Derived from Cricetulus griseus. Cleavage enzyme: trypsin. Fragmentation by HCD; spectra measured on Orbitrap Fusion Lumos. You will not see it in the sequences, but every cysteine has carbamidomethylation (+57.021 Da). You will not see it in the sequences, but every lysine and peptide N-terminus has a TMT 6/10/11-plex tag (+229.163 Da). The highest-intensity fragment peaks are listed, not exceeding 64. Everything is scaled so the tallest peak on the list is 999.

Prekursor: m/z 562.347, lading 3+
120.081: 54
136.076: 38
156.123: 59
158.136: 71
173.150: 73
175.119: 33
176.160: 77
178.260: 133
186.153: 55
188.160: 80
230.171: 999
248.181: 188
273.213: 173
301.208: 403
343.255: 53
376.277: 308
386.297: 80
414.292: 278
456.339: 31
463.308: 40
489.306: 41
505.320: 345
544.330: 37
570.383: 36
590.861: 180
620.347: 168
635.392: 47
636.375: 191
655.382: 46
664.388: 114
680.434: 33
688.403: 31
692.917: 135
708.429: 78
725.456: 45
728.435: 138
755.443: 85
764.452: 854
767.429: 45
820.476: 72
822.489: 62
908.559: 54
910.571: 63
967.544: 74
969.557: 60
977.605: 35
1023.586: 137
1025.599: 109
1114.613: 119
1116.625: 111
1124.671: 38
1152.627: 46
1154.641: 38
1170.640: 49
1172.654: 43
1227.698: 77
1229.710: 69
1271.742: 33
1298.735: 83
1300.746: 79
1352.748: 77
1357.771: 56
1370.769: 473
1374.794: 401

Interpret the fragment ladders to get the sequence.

A precursor at m/z 562.347 with charge 3+ means a neutral mass of 1684.019 Da.

y ladder as read from the C-terminus, with water plus a proton (19.018) as the base:
y1 376.277: +357.259 = K(+229.16)
y2 505.320: +129.043 = E
y3 620.347: +115.027 = D
y4 977.605: +357.258 = K(+229.16)
y5 1124.671: +147.066 = F
y6 1271.742: +147.071 = F
MH+ - last y ion: 413.28 = a gap that fits A + L/I, after taking off the terminal +229.16 (order open)

b ladder, read from the N-terminal end, beginning with a proton (1.007):
b1 301.208: +300.201 = A with the terminal +229.16
b2 414.292: +113.084 = L/I
b4 708.429: +294.137 = tentatively F + F

For the matched peptide, AIFFKDEK, the calculated mass is 1684.017 Da. The steps do not tell L from I, so the letters chosen there are not shown by the ladders.

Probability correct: 99%
Peak assignments:
whole tag: 230.171
b1: 301.208
y2: 505.320
y1: 376.277
b2: 414.292
y6 2+: 636.375
b6 2+: 590.861
a1: 273.213
y3: 620.347
y7 2+: 692.917
a2: 386.297
b4: 708.429
Imm-F: 120.081
b7 2+: 655.382
internal FFKD: 767.429
y4 2+: 489.306
y5: 1124.671
y4: 977.605
a4: 680.434
y6: 1271.742